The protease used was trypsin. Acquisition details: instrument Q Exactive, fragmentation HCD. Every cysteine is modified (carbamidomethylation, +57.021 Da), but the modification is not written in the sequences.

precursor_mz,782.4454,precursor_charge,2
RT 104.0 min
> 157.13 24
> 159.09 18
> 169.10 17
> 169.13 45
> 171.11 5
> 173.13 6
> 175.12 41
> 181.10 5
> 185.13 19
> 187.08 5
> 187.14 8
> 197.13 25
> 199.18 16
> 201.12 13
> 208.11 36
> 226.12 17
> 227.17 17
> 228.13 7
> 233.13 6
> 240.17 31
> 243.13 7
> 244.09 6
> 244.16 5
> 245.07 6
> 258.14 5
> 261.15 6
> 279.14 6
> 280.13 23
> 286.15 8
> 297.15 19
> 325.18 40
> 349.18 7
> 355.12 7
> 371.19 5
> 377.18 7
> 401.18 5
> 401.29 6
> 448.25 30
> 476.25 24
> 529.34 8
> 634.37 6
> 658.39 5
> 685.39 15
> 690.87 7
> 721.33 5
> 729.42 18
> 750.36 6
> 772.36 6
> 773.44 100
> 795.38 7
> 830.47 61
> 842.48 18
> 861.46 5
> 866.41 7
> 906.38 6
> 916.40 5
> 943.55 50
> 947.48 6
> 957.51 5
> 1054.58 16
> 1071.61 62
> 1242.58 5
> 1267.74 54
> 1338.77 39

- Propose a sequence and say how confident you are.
  QPAPVQITAEQILR
ID confidence: very strong, 99%

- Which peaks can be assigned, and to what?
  [(773.44, "precursor-H2O++"), (1071.61, "y9"), (830.47, "y7"), (1267.74, "y11"), (943.55, "y8"), (169.13, "int(PV-CO)"), (175.12, "y1"), (325.18, "int(PVQ)"), (1338.77, "y12"), (208.11, "b2-H2O"), (197.13, "int(PV)"), (476.25, "b5-NH3"), (280.13, "b3-NH3"), (297.15, "b3"), (729.42, "y6"), (226.12, "b2"), (227.17, "int(IL)"), (169.10, "int(PA)"), (1054.58, "y9-NH3"), (199.18, "int(IL-CO)"), (529.34, "y4"), (377.18, "b4-NH3"), (228.13, "int(VQ)"), (401.29, "y3"), (634.37, "y11++"), (279.14, "b3-H2O"), (371.19, "int(EQI)"), (658.39, "y5")]

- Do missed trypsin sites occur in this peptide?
  Missed cleavages: none.

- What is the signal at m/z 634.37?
  m/z 634.37 is due to y11++, that is, the last 11 residues (PVQITAEQILR), charge 2+.

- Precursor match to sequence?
  Error -1.1 ppm vs. calculated m/z 782.4463.